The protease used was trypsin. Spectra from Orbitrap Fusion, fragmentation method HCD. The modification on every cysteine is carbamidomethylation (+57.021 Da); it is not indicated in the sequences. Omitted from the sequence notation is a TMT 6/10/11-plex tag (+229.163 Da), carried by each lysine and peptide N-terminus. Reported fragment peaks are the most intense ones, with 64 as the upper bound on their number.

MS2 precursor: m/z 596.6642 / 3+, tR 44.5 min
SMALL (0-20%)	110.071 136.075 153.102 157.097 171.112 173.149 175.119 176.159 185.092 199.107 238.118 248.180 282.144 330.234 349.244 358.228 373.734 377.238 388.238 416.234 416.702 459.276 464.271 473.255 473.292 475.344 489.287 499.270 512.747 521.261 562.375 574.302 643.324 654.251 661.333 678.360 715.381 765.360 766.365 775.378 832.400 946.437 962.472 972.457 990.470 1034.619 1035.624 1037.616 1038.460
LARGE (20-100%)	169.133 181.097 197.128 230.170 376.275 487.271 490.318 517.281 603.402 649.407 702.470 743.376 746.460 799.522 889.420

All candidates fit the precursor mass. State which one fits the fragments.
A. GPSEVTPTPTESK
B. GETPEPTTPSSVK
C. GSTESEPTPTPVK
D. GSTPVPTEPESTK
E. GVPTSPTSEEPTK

B. The b and y ion matches total 1 for A, 9 for B, 2 for C, 1 for D and 1 for E.

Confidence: 0.99
Fragment matches:
ion	m/z
whole tag	230.170
y5++	373.734
y1	376.275
a2	388.238
b2	416.234
y2	475.344
a3	489.287
b3-H2O	499.270
b3	517.281
y3	562.375
y4	649.407
y11-NH3++	678.360
a5	715.381
b5	743.376
y5	746.460